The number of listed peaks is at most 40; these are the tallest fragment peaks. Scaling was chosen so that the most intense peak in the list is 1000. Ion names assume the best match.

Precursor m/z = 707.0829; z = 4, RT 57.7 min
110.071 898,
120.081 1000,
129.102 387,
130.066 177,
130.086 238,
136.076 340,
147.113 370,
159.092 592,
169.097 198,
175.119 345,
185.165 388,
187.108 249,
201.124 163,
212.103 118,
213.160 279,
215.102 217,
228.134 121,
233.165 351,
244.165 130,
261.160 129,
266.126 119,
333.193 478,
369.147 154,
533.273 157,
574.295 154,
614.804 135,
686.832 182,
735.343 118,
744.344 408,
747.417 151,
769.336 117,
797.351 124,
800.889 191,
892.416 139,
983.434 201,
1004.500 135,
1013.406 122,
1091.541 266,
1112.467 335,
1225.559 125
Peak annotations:
- 147.11: y1+
- 333.19: y2+
- 533.27: y4+
- 747.42: y6+
- 1004.50: y9+
- 1091.54: y10+
- 614.80: y11++
- 686.83: y13++
- 744.34: y14++
- 800.89: y15++
- 215.10: b2+
- 797.35: b7+
- 983.43: b9+
- 1112.47: b10+
- 1225.56: b11+
- 129.10: y1-H2O+
- 130.09: y1-NH3+
- 735.34: y14-H2O++
- 187.11: a2+
- 201.12: int(TV)
- 110.07: imm. H
- 159.09: imm. W
Candidate: VDTVNHMADELIN[Deamidated]SGHSDAATIAEWK
Probability correct: 0.98
Modified residues: deamidation on N13
Chemical formula: C120H185N33O44S
Intensity explained: 58%
Cleavages seen: 14 of 25
Organism: Oryctolagus cuniculus
Residues whose order the peaks leave open: V1-D2, T3-M7, A8-D9, S14-G15, D18-A20, T21-I22, A23-E24

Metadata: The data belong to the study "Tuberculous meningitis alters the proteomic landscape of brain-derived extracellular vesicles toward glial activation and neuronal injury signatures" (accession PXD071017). Organism(s): Oryctolagus cuniculus. Conditions of this sample: material: brain-derived extracellular vesicles. Cleaved with trypsin. Measured on Orbitrap Exploris 240.